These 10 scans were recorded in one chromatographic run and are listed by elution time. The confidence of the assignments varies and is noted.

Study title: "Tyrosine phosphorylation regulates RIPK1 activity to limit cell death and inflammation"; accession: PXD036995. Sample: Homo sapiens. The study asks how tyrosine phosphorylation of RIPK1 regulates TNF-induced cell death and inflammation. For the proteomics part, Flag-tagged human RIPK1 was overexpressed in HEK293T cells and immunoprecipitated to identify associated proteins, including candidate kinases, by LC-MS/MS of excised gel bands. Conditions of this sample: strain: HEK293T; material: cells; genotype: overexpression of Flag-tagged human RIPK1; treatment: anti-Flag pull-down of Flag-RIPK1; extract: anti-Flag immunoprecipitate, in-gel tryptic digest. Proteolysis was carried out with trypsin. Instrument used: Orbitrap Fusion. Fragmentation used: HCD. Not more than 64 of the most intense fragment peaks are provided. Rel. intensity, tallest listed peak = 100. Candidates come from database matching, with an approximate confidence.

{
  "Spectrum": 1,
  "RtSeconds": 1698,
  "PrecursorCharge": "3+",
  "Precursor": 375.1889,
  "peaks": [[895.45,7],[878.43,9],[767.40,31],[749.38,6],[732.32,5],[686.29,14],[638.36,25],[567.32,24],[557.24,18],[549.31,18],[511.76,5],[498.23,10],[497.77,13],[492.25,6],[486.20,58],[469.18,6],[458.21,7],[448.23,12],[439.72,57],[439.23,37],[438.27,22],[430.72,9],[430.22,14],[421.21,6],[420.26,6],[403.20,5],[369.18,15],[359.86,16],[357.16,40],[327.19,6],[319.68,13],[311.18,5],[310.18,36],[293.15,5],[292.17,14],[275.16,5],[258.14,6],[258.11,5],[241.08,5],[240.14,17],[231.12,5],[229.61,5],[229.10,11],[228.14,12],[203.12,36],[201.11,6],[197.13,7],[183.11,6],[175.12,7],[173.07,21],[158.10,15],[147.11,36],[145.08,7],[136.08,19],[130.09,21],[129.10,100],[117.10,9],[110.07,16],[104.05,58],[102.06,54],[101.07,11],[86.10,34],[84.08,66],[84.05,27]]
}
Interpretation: no peptide assigned

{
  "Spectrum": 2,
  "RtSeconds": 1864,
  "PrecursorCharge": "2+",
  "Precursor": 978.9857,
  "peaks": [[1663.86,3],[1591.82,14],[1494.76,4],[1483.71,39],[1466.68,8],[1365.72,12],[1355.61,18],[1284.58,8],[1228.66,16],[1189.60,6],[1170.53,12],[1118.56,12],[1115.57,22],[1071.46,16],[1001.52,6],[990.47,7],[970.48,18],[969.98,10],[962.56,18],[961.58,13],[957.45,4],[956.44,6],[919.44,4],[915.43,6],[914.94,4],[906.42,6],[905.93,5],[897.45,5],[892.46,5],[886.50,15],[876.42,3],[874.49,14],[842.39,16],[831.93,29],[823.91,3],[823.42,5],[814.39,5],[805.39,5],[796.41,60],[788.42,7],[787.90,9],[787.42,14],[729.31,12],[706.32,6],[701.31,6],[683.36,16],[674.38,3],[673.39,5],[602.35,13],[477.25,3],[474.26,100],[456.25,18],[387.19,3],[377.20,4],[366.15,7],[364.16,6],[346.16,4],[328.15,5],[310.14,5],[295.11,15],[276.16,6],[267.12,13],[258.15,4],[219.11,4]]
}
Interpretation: YMAPEHLNDVNAKPTEK
P(correct): 99%
Theoretical neutral mass: 1955.9411 Da; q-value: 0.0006; Order taken from the database: none
Labelled peaks: {"y2-H2O": 258.15, "a2": 267.12, "y2": 276.16, "b2": 295.11, "internal-PTE-H2O": 310.14, "internal-PTE": 328.15, "internal-PEH": 364.16, "b3": 366.15, "y3": 377.20, "y4-H2O": 456.25, "y4": 474.26, "internal-PEHL": 477.25, "y5": 602.35, "y6": 673.39, "y12^2": 683.36, "a6": 701.31, "internal-PEHLND": 706.32, "b6": 729.31, "y14-NH3^2": 787.90, "y14^2": 796.41, "a7": 814.39, "y15-NH3^2": 823.42, "y15^2": 831.93, "b7": 842.39, "y8": 886.50, "y16^2": 897.45, "b16^2": 905.93, "b16^2 isotope": 906.42, "b8": 956.44, "precursor-H2O^2": 969.98, "precursor-NH3^2": 970.48, "y9": 1001.52, "b9": 1071.46, "y10": 1115.57, "b10": 1170.53, "y11": 1228.66, "b11": 1284.58, "b12": 1355.61, "y12": 1365.72, "b13-NH3": 1466.68, "b13": 1483.71, "y13": 1494.76, "y14": 1591.82}

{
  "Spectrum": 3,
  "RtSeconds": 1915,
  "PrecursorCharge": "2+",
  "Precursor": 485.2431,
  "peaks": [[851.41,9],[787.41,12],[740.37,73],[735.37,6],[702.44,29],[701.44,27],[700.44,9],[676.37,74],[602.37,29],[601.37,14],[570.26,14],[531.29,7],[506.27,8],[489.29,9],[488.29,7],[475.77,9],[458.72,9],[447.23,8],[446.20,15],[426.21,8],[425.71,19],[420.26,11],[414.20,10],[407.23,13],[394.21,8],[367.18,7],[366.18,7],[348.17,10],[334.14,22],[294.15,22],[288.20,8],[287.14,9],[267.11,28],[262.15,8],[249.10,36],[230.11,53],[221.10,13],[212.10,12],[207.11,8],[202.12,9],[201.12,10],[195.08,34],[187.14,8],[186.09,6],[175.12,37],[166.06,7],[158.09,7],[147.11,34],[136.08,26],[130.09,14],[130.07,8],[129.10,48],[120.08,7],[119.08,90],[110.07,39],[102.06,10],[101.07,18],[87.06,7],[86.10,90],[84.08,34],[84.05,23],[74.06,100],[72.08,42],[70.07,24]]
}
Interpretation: TQGLM[Dioxidation]IM[Oxidation]K
P(correct): 90%
Theoretical neutral mass: 968.4671 Da; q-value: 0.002; Order taken from the database: T1-Q2
Labelled peaks: {"a1": 74.06, "imm(Q-NH3)": 84.05, "imm(K-NH3)": 84.08, "imm(L/I)": 86.10, "imm(Q)": 101.07, "y1-H2O": 129.10, "y1-NH3": 130.09, "y1": 147.11, "a2": 202.12, "b2-H2O": 212.10, "b2": 230.11, "b3": 287.14, "y2": 294.15, "internal-GLM[Dioxidation]": 334.14, "y3": 407.23, "y7-NH3^2": 426.21, "internal-GLM[Dioxidation]I": 447.23, "y4-CH4SO": 506.27, "y4": 570.26, "y6-CH4SO": 676.37, "y6": 740.37, "y7-NH3": 851.41}

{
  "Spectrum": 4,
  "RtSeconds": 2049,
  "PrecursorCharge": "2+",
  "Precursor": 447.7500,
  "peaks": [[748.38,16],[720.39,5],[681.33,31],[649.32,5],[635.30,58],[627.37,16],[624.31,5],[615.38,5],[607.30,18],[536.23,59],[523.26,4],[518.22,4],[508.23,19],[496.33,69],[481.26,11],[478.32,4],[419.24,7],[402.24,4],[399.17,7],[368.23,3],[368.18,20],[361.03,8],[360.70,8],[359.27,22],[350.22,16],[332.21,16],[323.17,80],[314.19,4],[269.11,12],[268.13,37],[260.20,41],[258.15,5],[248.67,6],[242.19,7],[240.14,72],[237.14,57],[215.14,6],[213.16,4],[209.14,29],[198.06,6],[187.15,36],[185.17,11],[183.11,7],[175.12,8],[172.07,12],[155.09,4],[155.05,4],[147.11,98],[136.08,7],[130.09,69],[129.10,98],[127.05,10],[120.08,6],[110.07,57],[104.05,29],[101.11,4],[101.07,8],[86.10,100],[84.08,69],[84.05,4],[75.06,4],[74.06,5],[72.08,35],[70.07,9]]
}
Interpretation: GN[Ammonia-loss]LMHVLK
P(correct): 65%
Labelled peaks: {"imm(V)": 72.08, "imm(K-NH3)": 84.08, "imm(L/I)": 86.10, "imm(K)": 101.11, "imm(M)": 104.05, "imm(H)": 110.07, "a2": 127.05, "y1-H2O": 129.10, "y1-NH3": 130.09, "y1": 147.11, "b2": 155.05, "internal-VL-CO": 185.17, "internal-HV-CO": 209.14, "internal-VL": 213.16, "internal-HV": 237.14, "a3": 240.14, "y2-H2O": 242.19, "y4^2": 248.67, "y2": 260.20, "b3": 268.13, "internal-MH": 269.11, "y5^2": 314.19, "internal-HVL": 350.22, "y3": 359.27, "internal-MHV": 368.18, "b4": 399.17, "y7^2": 419.24, "y4-H2O": 478.32, "internal-LMHV": 481.26, "y4": 496.33, "a5": 508.23, "b5-H2O": 518.22, "b5": 536.23, "a6": 607.30, "y5": 627.37, "b6": 635.30, "a7": 720.39, "b7": 748.38}

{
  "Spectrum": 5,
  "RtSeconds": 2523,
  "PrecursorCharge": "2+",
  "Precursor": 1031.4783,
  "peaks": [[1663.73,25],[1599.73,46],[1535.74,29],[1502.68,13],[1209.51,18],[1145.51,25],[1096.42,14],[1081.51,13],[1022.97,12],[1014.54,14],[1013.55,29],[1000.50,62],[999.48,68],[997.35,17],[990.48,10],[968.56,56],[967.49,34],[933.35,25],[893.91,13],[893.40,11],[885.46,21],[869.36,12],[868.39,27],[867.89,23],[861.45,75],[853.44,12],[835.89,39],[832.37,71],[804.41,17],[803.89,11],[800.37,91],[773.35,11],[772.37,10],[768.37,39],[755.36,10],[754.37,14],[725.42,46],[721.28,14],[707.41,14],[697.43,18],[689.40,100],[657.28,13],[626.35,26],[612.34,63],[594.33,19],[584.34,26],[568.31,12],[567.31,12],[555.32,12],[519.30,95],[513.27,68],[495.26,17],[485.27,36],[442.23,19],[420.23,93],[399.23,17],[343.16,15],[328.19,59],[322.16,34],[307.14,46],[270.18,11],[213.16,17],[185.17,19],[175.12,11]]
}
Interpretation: VLDAPGGGSVLVM[Oxidation]EHMDM[Dioxidation]R
P(correct): 45%
Runners-up: VLDAPGGGSVLVM[Oxidation]EHM[Dioxidation]DMR (confidence 45%)
The peaks do not settle the modification site.
Labelled peaks under the best match: {"y1": 175.12, "a2": 185.17, "b2": 213.16, "b3": 328.19, "b4": 399.23, "y5": 721.28, "b9": 754.37, "y15-CH4SO^2": 800.37, "y15^2": 832.37, "y16-CH4SO^2": 835.89, "b10": 853.44, "y16^2": 867.89, "y16^2 isotope": 868.39, "y7-CH4SO": 933.35, "y7": 997.35, "precursor-CH4SO^2": 999.48, "precursor-NH3^2": 1022.97, "y8": 1096.42, "y9-CH4SO": 1145.51, "y9": 1209.51, "y14-CH4SO": 1502.68, "y15-CH4SO": 1599.73, "y15": 1663.73}

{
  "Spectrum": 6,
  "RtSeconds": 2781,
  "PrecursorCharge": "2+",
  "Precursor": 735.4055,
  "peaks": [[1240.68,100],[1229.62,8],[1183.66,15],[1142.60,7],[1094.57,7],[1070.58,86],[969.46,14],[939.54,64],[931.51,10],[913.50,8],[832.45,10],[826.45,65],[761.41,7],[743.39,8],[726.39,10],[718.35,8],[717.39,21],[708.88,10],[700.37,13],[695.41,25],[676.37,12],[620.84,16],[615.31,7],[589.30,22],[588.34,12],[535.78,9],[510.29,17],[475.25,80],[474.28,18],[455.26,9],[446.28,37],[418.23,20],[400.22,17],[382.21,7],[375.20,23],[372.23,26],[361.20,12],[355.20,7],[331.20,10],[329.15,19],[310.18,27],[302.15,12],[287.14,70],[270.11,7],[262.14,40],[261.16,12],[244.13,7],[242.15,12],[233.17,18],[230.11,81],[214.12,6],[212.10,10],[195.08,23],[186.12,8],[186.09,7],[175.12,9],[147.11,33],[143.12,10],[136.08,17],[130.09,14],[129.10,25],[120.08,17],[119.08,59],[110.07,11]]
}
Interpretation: TQGLMIMK[Carbamidomethyl]TVYK
P(correct): 75%
Labelled peaks: {"y1-H2O": 129.10, "y1-NH3": 130.09, "imm(Y)": 136.08, "y1": 147.11, "internal-QG": 186.09, "b2-H2O": 212.10, "b2": 230.11, "b3-NH3": 270.11, "b3": 287.14, "internal-GLM": 302.15, "y2": 310.18, "a4": 372.23, "b4-H2O": 382.21, "b4": 400.22, "y4": 510.29, "y10^2": 620.84, "y11-NH3^2": 676.37, "y5": 695.41, "precursor-H2O^2": 726.39, "y6": 826.45, "y7": 939.54, "y8": 1070.58, "b10-H2O": 1142.60, "y9": 1183.66, "y10": 1240.68}

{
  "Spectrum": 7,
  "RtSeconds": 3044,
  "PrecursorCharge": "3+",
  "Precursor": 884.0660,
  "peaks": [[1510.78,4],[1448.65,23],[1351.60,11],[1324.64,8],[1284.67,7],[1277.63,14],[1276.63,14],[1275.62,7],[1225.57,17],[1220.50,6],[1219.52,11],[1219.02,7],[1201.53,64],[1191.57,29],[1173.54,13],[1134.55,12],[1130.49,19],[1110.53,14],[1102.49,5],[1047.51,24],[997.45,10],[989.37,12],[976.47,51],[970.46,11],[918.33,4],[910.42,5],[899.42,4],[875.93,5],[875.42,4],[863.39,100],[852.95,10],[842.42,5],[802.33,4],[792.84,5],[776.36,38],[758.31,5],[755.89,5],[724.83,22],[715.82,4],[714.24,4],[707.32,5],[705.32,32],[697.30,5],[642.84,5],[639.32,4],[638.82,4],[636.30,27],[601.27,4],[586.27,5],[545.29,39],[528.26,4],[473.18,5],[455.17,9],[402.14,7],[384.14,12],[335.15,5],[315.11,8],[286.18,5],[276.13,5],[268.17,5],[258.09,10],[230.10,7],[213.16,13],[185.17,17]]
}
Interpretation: LVFQC[Carbamidomethyl]GHGAC[Carbamidomethyl]APC[Carbamidomethyl]GSALSAC[Carbamidomethyl]PIC[Carbamidomethyl]R selected as M+1
P(correct): 99%
Theoretical neutral mass: 2648.1539 Da; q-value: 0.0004; Order taken from the database: L1-V2, F3-G8, P21-I22, C23-R24
Labelled peaks: {"a2": 185.17, "b2": 213.16, "internal-PC[Carbamidomethyl]-CO": 230.10, "internal-PC[Carbamidomethyl]": 258.09, "internal-FQ": 276.13, "internal-PC[Carbamidomethyl]G": 315.11, "y2": 335.15, "internal-PC[Carbamidomethyl]GS": 402.14, "internal-PC[Carbamidomethyl]GSA": 473.18, "y4-NH3": 528.26, "y4": 545.29, "internal-PC[Carbamidomethyl]GSAL": 586.27, "b11^2": 601.27, "y5": 705.32, "y13-H2O^2": 715.82, "y13^2": 724.83, "y6": 776.36, "b15-H2O^2": 792.84, "y7": 863.39, "b8": 899.42, "b9": 970.46, "y8": 976.47, "y9": 1047.51, "b10": 1130.49, "y10": 1134.55, "a11": 1173.54, "y11": 1191.57, "b11": 1201.53, "y22^2": 1219.02, "y22^2 isotope": 1219.52, "y12": 1351.60, "y13": 1448.65}

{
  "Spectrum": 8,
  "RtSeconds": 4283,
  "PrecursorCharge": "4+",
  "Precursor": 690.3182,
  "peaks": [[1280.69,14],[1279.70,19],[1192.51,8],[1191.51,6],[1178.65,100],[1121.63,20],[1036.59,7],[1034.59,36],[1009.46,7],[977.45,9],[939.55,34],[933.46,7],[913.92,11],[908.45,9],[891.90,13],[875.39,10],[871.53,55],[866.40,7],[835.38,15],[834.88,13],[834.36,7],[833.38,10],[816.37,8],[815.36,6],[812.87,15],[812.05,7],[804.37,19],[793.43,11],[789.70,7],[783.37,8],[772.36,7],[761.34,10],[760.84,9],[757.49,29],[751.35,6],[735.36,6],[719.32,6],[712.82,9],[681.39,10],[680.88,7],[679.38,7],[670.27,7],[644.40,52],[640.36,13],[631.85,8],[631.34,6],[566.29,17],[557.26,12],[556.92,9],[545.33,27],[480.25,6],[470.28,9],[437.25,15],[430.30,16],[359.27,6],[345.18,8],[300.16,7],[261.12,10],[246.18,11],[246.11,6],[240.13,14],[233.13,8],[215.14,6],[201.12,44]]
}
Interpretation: YPSPPM[Oxidation]GSVSAPNLPTAEDNLEYVR with a calcium ion in place of two protons (+37.947 Da) (unlocalised)
P(correct): 35%
Labelled peaks: {"a2": 233.13, "b2": 261.12, "y3": 437.25, "y4": 566.29, "y5": 679.38, "y6": 793.43, "y14^2": 834.88, "y14^2 isotope": 835.38, "y7": 908.45, "y16^2": 913.92}

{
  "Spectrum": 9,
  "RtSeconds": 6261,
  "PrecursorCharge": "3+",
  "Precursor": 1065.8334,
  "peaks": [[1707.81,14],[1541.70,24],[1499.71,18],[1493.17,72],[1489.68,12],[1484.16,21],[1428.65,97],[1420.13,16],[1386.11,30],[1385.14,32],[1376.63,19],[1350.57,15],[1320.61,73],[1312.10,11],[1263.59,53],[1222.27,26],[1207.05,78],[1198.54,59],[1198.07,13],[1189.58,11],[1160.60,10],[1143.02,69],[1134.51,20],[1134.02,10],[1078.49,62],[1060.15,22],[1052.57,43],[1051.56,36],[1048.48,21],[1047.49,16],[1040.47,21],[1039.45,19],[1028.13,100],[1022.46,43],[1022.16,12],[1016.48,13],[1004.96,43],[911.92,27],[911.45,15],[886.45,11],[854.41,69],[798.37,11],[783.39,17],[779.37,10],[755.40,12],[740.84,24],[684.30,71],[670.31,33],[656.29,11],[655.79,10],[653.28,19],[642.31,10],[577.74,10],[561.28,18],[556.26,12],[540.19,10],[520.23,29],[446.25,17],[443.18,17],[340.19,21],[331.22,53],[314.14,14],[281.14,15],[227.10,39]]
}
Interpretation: LPESENLQEFWDNLIGGVDM[Dioxidation]VTDDDRR
P(correct): 80%
Labelled peaks: {"internal-PE": 227.10, "y4^2": 281.14, "internal-PES": 314.14, "y2": 331.22, "b3": 340.19, "internal-PESE": 443.18, "y3": 446.25, "y8^2": 520.23, "b5": 556.26, "y4": 561.28, "y9^2": 577.74, "a6": 642.31, "b6-NH3": 653.28, "y11^2": 655.79, "y11^2 isotope": 656.29, "b6": 670.31, "y12^2": 684.30, "y13^2": 740.84, "a7": 755.40, "b7": 783.39, "y15^2": 854.41, "b8": 911.45, "y16^2": 911.92, "y17^2": 1004.96, "y26^3": 1028.13, "y8": 1039.45, "precursor-NH3^3": 1060.15, "y18^2": 1078.49, "y19-H2O^2": 1134.02, "y19-NH3^2": 1134.51, "y19^2": 1143.02, "y20-NH3^2": 1198.54, "y20^2": 1207.05, "y21^2": 1263.59, "y22-NH3^2": 1312.10, "y22^2": 1320.61, "y12-NH3": 1350.57, "y23-NH3^2": 1376.63, "y23^2": 1385.14, "y24-NH3^2": 1420.13, "y24^2": 1428.65, "y25-H2O^2": 1484.16, "y25^2": 1493.17, "y26^2": 1541.70, "y15": 1707.81}

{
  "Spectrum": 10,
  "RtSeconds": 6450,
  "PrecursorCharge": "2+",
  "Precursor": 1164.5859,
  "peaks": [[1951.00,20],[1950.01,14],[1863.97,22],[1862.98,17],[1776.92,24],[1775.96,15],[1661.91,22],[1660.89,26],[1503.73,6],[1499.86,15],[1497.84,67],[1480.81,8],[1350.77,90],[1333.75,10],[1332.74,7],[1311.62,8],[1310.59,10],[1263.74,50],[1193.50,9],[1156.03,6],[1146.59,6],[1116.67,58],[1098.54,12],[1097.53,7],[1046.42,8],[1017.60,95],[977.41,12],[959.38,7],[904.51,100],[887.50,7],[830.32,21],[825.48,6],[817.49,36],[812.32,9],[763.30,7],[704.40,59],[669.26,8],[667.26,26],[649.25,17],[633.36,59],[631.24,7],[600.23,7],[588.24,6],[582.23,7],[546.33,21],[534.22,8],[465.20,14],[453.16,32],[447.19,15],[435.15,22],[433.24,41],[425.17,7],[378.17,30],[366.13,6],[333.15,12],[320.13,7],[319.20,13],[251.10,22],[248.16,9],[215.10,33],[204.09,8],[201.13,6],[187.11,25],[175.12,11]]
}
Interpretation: DVYSSDYFSFVLSLASLNATK selected as M+1
P(correct): 99%
Theoretical neutral mass: 2326.1369 Da; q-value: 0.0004; Order taken from the database: D1-V2, S5-D6, T20-K21
Labelled peaks: {"a2": 187.11, "internal-LS": 201.13, "b2": 215.10, "y2": 248.16, "internal-YS": 251.10, "y3": 319.20, "internal-SDY": 366.13, "b3": 378.17, "y4": 433.24, "b4-H2O": 447.19, "internal-YSSD": 453.16, "b4": 465.20, "b5-H2O": 534.22, "y5": 546.33, "y6": 633.36, "b6-H2O": 649.25, "b6": 667.26, "y7": 704.40, "b7-H2O": 812.32, "y8": 817.49, "b7": 830.32, "y9": 904.51, "b8-H2O": 959.38, "y10": 1017.60, "b9-H2O": 1046.42, "y11": 1116.67, "y12": 1263.74, "y13-NH3": 1333.75, "y13": 1350.77, "y14-NH3": 1480.81, "y14": 1497.84, "y17": 1862.98, "y18": 1950.01, "y18 isotope": 1951.00}